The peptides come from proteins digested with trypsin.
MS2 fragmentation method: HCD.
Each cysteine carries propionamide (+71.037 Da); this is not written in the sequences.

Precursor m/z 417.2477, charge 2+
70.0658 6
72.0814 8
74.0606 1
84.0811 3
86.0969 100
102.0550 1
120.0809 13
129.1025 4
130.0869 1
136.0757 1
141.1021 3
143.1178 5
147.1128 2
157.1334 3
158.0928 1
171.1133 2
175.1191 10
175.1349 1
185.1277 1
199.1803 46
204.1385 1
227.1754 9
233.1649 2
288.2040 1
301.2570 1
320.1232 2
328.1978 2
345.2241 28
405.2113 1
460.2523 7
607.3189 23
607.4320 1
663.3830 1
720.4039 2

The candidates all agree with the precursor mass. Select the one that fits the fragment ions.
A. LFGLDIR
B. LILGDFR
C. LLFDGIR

LLFDGIR, listed as C. For the b and y ions, the match counts are 3 for A, 4 for B and 7 for C.

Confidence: high
Explained peaks:
y1 +R: 175.1191
y2 +I: 288.2040
y3 +G: 345.2241
y4 +D: 460.2523
y5 +F: 607.3189
y6 +L: 720.4039
b2 +LL: 227.1754
y1-NH3: 158.0928
y3-NH3: 328.1978
a2: 199.1803
int GI-CO: 143.1178
int GI: 171.1133
int FDG: 320.1232
L/I immonium: 86.0969
F immonium: 120.0809